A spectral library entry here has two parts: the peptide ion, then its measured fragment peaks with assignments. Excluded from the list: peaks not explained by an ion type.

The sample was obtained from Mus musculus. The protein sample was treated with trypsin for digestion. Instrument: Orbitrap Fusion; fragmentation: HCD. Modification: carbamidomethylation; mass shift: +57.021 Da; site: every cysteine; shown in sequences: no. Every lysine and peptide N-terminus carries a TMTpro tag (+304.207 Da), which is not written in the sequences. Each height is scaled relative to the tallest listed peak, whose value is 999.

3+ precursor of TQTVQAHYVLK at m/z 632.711
110.072	999	immonium H
136.076	219	immonium Y
305.216	345	intact tag
451.323	776	y1
535.801	568	b7 2+
564.406	748	y2
617.334	428	b8 2+
663.475	602	y3
666.867	261	b9 2+
734.445	238	b4
826.536	558	y4
862.498	310	b5
933.533	571	b6
Confidence: high